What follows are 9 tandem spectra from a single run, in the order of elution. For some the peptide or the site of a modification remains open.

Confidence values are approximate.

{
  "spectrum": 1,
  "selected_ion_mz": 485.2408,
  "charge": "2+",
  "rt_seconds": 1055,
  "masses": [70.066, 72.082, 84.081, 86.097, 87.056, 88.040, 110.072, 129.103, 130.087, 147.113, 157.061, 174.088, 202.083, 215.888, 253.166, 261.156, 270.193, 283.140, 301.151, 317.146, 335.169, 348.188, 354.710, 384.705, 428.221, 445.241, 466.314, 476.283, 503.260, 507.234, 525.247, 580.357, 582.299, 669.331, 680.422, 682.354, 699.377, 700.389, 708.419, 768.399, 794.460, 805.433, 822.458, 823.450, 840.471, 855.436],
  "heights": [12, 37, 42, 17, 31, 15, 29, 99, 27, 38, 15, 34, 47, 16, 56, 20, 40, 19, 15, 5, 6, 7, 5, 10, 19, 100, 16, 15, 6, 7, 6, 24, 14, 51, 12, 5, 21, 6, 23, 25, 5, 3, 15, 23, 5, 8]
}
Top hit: NSVSHPGSGK, 99%
Peak assignments:
| m/z | ion |
|---|---|
| 147.113 | y1 |
| 348.188 | y4 |
| 445.241 | y5 |
| 582.299 | y6 |
| 669.331 | y7 |
| 335.169 | y7++ |
| 768.399 | y8 |
| 384.705 | y8++ |
| 855.436 | y9 |
| 428.221 | y9++ |
| 202.083 | b2 |
| 301.151 | b3 |
| 525.247 | b5 |
| 129.103 | y1-H2O |
| 130.087 | y1-NH3 |
| 283.140 | b3-H2O |
| 507.234 | b5-H2O |
| 87.056 | a1 |
| 174.088 | a2 |
| 70.066 | imm(P) |
| 72.082 | imm(V) |
| 84.081 | imm(K-NH3) |
| 110.072 | imm(H) |

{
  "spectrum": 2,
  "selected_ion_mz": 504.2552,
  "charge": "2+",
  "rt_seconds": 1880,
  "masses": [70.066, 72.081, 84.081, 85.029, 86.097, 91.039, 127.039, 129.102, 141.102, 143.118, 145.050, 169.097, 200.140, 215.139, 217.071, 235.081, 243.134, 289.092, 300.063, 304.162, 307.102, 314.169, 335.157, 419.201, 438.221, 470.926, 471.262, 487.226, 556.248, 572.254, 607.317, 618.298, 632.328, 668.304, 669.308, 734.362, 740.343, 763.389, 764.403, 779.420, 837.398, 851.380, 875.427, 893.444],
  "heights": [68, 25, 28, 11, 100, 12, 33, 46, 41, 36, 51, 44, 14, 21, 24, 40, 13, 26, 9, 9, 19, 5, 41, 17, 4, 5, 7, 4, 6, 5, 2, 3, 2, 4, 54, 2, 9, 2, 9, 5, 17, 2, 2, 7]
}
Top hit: GIPAPEEER[+10.0083], 99%
Peak assignments:
| m/z | ion |
|---|---|
| 314.169 | y2 |
| 572.254 | y4 |
| 669.308 | y5 |
| 335.157 | y5++ |
| 740.343 | y6 |
| 837.398 | y7 |
| 419.201 | y7++ |
| 143.118 | a2 |
| 70.066 | imm(P) |
| 86.097 | imm(L/I) |

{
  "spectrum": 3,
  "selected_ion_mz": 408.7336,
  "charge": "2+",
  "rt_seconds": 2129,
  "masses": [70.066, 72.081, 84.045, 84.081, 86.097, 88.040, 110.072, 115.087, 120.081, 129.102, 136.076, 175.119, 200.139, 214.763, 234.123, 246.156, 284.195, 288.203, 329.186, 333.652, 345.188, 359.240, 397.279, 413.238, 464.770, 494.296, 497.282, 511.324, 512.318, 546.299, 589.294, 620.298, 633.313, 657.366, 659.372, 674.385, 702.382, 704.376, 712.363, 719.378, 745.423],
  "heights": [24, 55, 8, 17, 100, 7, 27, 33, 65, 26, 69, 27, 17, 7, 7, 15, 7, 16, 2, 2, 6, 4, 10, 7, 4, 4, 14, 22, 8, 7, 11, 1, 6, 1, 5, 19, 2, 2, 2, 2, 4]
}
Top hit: AAYNLVR[+10.0083], 90%
Peak assignments:
| m/z | ion |
|---|---|
| 284.195 | y2 |
| 397.279 | y3 |
| 511.324 | y4 |
| 674.385 | y5 |
| 745.423 | y6 |
| 494.296 | y4-NH3 |
| 329.186 | y5-NH3++ |
| 115.087 | a2 |
| 72.081 | imm(V) |
| 86.097 | imm(L/I) |
| 136.076 | imm(Y) |

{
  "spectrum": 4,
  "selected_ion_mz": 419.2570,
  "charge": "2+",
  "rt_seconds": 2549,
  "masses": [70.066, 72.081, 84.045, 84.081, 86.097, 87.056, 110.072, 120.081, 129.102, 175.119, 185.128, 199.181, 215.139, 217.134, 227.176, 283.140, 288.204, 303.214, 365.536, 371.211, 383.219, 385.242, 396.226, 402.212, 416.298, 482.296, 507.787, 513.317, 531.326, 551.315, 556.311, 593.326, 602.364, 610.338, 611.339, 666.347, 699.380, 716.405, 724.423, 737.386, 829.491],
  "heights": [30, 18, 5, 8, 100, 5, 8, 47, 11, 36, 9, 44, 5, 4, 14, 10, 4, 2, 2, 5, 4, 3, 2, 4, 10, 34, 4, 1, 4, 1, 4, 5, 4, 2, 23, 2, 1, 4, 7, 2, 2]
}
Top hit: ILLSPER[+10.0083], 25%
Peak assignments:
| m/z | ion |
|---|---|
| 185.128 | y1 |
| 611.339 | y5 |
| 724.423 | y6 |
| 227.176 | b2 |
| 593.326 | y5-H2O |
| 199.181 | a2 |
| 70.066 | imm(P) |
| 84.045 | imm(E-H2O) |
| 86.097 | imm(L/I) |

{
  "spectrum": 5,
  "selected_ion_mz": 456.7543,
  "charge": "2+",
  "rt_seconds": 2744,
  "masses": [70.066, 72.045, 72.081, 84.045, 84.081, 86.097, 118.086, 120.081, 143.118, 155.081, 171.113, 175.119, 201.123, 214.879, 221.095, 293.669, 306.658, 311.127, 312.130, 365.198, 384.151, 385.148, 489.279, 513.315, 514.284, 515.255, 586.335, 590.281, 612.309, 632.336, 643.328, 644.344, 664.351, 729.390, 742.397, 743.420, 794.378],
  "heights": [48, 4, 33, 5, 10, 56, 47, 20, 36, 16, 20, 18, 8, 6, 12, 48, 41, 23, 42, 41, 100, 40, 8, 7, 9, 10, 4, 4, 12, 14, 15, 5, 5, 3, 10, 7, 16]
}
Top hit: GLVEDTLR[+10.0083], 50%
Peak assignments:
| m/z | ion |
|---|---|
| 514.284 | y4 |
| 643.328 | y5 |
| 742.397 | y6 |
| 171.113 | b2 |
| 143.118 | a2 |
| 72.081 | imm(V) |
| 84.045 | imm(E-H2O) |
| 86.097 | imm(L/I) |

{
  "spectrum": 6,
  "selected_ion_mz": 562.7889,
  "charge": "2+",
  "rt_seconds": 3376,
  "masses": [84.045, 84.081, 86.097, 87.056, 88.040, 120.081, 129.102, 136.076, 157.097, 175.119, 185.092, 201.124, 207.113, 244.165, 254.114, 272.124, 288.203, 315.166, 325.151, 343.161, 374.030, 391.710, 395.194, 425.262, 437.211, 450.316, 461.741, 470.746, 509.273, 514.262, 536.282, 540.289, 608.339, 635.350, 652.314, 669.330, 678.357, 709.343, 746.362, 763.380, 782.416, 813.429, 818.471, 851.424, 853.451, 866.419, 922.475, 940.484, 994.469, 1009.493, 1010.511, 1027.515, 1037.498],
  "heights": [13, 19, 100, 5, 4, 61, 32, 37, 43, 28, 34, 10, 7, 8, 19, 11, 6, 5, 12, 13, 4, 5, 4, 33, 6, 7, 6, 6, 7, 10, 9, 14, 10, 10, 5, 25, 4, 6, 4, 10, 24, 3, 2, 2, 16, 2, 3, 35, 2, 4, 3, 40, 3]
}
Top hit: PSSALEDHLR, 99%
Peak assignments:
| m/z | ion |
|---|---|
| 175.119 | y1 |
| 288.203 | y2 |
| 425.262 | y3 |
| 540.289 | y4 |
| 669.330 | y5 |
| 782.416 | y6 |
| 391.710 | y6++ |
| 853.451 | y7 |
| 940.484 | y8 |
| 470.746 | y8++ |
| 1027.515 | y9 |
| 514.262 | y9++ |
| 185.092 | b2 |
| 272.124 | b3 |
| 343.161 | b4 |
| 922.475 | y8-H2O |
| 461.741 | y8-H2O++ |
| 254.114 | b3-H2O |
| 325.151 | b4-H2O |
| 157.097 | a2 |
| 315.166 | a4 |
| 84.045 | imm(E-H2O) |
| 86.097 | imm(L/I) |
| 88.040 | imm(D) |

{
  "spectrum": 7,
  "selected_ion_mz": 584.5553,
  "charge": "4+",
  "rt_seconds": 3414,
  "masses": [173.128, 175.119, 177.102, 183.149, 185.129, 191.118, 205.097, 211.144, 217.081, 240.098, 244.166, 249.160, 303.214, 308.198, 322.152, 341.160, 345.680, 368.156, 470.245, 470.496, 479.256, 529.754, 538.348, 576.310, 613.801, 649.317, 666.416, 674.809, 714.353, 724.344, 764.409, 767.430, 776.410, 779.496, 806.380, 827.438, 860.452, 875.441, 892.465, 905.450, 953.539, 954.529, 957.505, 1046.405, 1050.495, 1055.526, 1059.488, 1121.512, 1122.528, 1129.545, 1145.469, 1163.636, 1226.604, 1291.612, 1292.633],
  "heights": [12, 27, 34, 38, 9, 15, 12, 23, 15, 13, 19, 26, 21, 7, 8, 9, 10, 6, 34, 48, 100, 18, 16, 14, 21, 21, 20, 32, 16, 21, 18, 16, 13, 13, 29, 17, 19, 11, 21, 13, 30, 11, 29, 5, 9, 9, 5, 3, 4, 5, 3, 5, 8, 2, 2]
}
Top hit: NSNLRELPIAPSHVLEMSGNR at M+1, 90%
Peak assignments:
| m/z | ion |
|---|---|
| 175.119 | y1 |
| 806.380 | y7 |
| 905.450 | y8 |
| 1129.545 | y10 |
| 1226.604 | y11 |
| 613.801 | y11++ |
| 649.317 | y12++ |
| 875.441 | y16++ |
| 714.353 | b6 |
| 827.438 | b7 |

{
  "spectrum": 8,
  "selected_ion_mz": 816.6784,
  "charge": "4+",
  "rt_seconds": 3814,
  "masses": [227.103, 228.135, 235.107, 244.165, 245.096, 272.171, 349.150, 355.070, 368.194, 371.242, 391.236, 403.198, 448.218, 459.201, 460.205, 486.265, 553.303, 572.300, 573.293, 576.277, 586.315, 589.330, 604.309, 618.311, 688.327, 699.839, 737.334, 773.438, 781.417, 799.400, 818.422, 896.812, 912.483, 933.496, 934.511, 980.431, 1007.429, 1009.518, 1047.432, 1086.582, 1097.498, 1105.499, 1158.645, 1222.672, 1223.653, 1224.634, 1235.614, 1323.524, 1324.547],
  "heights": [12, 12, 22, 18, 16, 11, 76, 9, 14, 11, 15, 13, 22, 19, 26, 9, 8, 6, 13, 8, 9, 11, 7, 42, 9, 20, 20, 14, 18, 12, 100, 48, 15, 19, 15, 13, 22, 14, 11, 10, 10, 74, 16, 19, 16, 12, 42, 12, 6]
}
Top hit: SNFVQPM[+15.9949]QGEVIR[+28.0313]PPLTTPAHTTQPTPFK, 30%
Peak assignments:
| m/z | ion |
|---|---|
| 391.236 | y3 |
| 589.330 | y5 |
| 1224.634 | y11 |
| 1158.645 | y21++ |
| 1222.672 | y22++ |
| 896.812 | y24+++ |
| 349.150 | b3 |
| 448.218 | b4 |
| 576.277 | b5 |
| 1223.653 | b22++ |
| 572.300 | y5-NH3 |
| 604.309 | y11-NH3++ |

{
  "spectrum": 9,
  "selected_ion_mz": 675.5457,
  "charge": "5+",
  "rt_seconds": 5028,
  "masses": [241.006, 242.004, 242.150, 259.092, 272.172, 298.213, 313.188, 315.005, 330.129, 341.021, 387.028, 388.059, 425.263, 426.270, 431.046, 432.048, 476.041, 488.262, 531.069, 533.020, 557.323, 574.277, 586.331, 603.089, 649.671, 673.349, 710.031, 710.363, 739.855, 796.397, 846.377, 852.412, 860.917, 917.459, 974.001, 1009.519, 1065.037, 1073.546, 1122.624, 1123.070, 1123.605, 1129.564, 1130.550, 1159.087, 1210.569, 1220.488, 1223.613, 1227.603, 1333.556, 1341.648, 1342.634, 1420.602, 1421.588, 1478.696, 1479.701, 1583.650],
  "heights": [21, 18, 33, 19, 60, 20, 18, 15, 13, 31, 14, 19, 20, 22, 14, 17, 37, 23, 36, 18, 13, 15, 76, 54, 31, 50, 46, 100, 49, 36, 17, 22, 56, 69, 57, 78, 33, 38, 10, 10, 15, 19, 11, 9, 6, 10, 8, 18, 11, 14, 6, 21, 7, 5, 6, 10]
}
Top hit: ALIQMGSVEEAVQALIELHNHDLGENHHLR, 90%
Peak assignments:
| m/z | ion |
|---|---|
| 425.263 | y3 |
| 488.262 | y8++ |
| 1227.603 | y10 |
| 1341.648 | y11 |
| 1478.696 | y12 |
| 739.855 | y12++ |
| 796.397 | y13++ |
| 860.917 | y14++ |
| 574.277 | y14+++ |
| 917.459 | y15++ |
| 974.001 | y16++ |
| 649.671 | y16+++ |
| 1009.519 | y17++ |
| 673.349 | y17+++ |
| 1073.546 | y18++ |
| 1123.070 | y19++ |
| 298.213 | b3 |
| 426.270 | b4 |
| 1129.564 | b11 |
| 1210.569 | y10-NH3 |
| 852.412 | y14-NH3++ |
| 242.150 | internal IQ |
| 259.092 | internal EE |
| 313.188 | internal QAL |
| 330.129 | internal EEA |
| 1479.701 | y12 13C |

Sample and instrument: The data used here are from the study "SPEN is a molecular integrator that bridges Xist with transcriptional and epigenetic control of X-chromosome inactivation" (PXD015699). This one is from Mus musculus. Recorded for this sample: material: nuclear extract; extract: GFP-trap immunoprecipitate. The peptides result from digestion with trypsin. Spectra from Q Exactive HF-X, fragmentation method HCD.